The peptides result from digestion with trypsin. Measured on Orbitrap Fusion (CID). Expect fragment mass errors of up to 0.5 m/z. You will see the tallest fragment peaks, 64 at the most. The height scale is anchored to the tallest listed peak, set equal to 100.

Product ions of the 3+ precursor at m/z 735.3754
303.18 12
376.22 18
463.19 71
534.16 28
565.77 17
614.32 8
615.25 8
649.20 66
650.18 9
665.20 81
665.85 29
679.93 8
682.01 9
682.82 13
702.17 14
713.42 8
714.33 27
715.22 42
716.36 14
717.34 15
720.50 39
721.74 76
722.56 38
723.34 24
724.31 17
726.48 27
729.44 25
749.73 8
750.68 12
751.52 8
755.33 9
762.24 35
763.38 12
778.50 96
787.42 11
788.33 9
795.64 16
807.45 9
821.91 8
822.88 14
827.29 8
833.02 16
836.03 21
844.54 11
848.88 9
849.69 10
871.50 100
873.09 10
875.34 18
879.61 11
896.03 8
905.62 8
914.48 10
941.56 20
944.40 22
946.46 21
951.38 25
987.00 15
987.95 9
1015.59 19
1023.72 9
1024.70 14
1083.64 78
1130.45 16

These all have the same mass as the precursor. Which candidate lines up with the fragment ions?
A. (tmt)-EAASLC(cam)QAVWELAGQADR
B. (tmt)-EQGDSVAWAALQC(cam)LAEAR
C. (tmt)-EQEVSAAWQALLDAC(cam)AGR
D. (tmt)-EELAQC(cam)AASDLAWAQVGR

(C)
Ion matches (b and y): 0 for A, 2 for B, 13 for C and 3 for D.

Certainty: good
Explained peaks: 303.18 = y3, 463.19 = y4, 534.16 = y5, 649.20 = y6, 650.18 = y6 iso1, 665.20 = b10++, 715.22 = b4, 716.36 = b4 iso1, 721.74 = b11++, 729.44 = precursor-H2O+++, 762.24 = y7, 763.38 = y7 iso1, 778.50 = b12++, 836.03 = b13++, 871.50 = b14++, 875.34 = y8, 944.40 = b7, 946.46 = y9, 951.38 = b15++, 987.00 = b16++, 1015.59 = b17++, 1130.45 = b8